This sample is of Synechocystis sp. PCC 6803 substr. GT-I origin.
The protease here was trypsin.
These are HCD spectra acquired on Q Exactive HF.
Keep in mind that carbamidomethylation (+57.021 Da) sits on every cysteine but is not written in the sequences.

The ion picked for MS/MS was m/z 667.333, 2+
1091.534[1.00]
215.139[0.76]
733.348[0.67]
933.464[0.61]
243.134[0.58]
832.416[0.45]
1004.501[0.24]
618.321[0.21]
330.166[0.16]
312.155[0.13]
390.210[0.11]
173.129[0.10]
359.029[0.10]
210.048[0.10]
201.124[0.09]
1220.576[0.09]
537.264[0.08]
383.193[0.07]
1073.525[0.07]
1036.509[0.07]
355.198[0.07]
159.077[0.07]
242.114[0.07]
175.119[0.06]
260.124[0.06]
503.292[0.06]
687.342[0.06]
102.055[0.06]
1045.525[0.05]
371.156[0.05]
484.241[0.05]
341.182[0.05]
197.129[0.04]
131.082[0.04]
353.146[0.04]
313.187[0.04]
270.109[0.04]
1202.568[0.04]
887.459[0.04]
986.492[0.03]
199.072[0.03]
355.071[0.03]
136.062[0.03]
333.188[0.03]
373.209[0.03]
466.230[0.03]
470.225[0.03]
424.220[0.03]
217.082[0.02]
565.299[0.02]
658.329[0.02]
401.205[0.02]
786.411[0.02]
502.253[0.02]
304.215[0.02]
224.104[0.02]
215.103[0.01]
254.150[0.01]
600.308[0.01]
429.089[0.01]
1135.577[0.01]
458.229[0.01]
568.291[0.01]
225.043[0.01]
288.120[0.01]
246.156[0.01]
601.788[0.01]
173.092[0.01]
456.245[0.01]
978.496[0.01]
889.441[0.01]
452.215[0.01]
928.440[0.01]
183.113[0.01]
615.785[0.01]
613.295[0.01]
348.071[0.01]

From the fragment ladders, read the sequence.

For precursor m/z 667.333 and charge 2+: neutral mass 1332.651 Da.

Here is the y series, read from the C-terminus and starting from water plus a proton (19.018):
y1 175.119: +156.101 = R
y2 246.156: +71.037 = A
y3 333.188: +87.032 = S
y4 390.210: +57.022 = G
y5 503.292: +113.082 = L/I
y6 618.321: +115.029 = a mass that would fit D
y7 733.348: +115.027 = D
y8 832.416: +99.068 = V
y9 933.464: +101.048 = T
y10 1004.501: +71.037 = A
y11 1091.534: +87.033 = S
y12 1220.576: +129.042 = E
From the last y ion up to MH+: 113.08 = L/I

Start at 1.007 (a proton) and follow the b series from the N-terminus:
b2 243.134: +242.127 = possibly E + L/I, or K + N (order not shown)
b3 330.166: +87.032 = S
b4 401.205: +71.039 = A
b5 502.253: +101.048 = T

Sequence with mass gaps: LESATVD(115.029 Da)LGSAR. Leu and Ile weigh the same, so both are written L.

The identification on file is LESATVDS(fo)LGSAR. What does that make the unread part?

S(fo) weighs 115.027, for the gap of 115.029.
Total: 1332.652 Da calculated, 1332.651 Da from the precursor.

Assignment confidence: probable
Ion assignments:
102.055 imm. E
131.082 internal SA-CO
159.077 internal SA
173.092 internal AT
173.129 internal TV-CO
175.119 y(1)
183.113 internal TV-H2O
199.072 internal ES-H2O
201.124 internal TV
215.103 internal VD
215.139 a(2)
217.082 internal ES
242.114 internal SAT-H2O
243.134 b(2)
246.156 y(2)
260.124 internal SAT
270.109 internal ESA-H2O
288.120 internal ESA
312.155 b(3)-H2O
330.166 b(3)
333.188 y(3)
373.209 a(4)
383.193 b(4)-H2O
390.210 y(4)
401.205 b(4)
458.229 y(9)-H2O^2
484.241 b(5)-H2O
502.253 b(5)
503.292 y(5)
537.264 y(11)-H2O^2
600.308 y(6)-H2O
601.788 y(12)-H2O^2
618.321 y(6)
658.329 parent-H2O^2
733.348 y(7)
832.416 y(8)
933.464 y(9)
986.492 y(10)-H2O
1004.501 y(10)
1073.525 y(11)-H2O
1091.534 y(11)
1202.568 y(12)-H2O
1220.576 y(12)